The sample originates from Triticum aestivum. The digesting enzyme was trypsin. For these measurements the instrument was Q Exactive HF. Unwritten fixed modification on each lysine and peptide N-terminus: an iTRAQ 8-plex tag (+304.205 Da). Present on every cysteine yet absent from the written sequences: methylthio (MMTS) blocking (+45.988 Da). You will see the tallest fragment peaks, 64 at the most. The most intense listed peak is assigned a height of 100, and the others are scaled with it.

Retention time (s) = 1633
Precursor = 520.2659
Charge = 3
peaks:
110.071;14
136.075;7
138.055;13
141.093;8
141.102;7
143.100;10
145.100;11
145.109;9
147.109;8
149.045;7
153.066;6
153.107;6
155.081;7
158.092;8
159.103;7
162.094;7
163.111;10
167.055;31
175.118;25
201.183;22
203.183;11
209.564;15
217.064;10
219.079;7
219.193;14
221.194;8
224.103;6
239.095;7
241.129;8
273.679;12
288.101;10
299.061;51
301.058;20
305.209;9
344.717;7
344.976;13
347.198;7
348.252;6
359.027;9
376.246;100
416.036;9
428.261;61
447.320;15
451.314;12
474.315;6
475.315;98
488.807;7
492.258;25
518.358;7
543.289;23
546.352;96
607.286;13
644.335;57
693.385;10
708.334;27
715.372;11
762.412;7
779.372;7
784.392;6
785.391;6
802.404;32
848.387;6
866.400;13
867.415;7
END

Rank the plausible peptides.
AVAM[Oxidation]SATDGLM[Oxidation]R, confident

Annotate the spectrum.
153.066 y_2-NH3++
158.092 y_1-NH3
175.118 y_1
219.079 int(AM[Oxidation])
305.209 tag ion
348.252 a_1
376.246 b_1
428.261 y_4-CH4SO
447.320 a_2
475.315 b_2
492.258 y_4
518.358 a_3
543.289 y_5-CH4SO
546.352 b_3
607.286 y_5
644.335 y_6-CH4SO
693.385 b_4
708.334 y_6
715.372 y_7-CH4SO
762.412 b_5-H2O
779.372 y_7
802.404 y_8-CH4SO
848.387 y_8-H2O
866.400 y_8

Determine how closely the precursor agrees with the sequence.
Taking 520.2672 as the calculated m/z, the error equals -2.5 ppm.